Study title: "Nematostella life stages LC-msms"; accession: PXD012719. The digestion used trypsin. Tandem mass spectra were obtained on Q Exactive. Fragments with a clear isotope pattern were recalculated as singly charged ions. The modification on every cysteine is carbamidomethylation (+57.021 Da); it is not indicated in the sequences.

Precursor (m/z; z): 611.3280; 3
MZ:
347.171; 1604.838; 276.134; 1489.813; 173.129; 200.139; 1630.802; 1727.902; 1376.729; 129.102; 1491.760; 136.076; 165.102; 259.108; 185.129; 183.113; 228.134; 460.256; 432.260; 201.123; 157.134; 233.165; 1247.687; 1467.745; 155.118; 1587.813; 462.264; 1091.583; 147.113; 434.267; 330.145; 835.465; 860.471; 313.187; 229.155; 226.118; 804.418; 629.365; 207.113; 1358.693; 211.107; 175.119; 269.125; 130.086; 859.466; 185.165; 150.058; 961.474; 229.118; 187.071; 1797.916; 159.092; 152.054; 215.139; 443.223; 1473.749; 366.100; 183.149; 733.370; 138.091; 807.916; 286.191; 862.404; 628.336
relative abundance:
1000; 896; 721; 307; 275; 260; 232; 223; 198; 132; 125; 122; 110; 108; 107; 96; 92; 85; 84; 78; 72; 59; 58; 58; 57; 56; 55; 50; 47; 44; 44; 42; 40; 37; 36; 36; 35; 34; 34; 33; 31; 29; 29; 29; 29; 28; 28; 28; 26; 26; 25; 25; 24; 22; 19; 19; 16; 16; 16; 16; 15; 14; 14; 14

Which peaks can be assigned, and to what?
1091.58 (y9); 1247.69 (y10); 1376.73 (y11); 1489.81 (y12); 1604.84 (y13); 859.47 (y14^2); 228.13 (b2); 1587.81 (y13-NH3); 211.11 (b2-NH3); 200.14 (a2); 443.22 (internal TNLN); 136.08 (Imm-Y)

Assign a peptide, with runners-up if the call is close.
NLDIERPTYTNLNRL (0.99)

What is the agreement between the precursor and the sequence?
+1.8 ppm, based on a calculated m/z of 611.3269.

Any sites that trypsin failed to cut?
Missed sites: 1, after R14.

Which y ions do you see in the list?
y9, y10, y11, y12, y13 and y14.

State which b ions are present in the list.
b2.